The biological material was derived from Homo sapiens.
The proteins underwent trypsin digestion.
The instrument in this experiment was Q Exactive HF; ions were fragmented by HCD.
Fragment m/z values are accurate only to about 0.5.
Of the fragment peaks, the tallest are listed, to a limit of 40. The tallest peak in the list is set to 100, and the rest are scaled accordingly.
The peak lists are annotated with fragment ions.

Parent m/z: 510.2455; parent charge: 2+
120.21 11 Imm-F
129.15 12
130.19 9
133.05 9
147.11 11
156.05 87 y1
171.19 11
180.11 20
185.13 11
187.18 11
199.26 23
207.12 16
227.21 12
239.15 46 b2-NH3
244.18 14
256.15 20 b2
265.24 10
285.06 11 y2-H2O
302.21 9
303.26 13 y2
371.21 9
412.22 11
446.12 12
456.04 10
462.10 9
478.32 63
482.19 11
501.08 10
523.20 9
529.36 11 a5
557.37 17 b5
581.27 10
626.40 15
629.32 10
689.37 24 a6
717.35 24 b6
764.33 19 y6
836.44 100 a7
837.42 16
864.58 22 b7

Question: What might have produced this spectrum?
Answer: VRPGFC[Carbamidomethyl]FH (near certain, 99%)

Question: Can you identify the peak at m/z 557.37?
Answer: At m/z 557.37: b5, corresponding to the first 5 residues (VRPGF), charge 1+.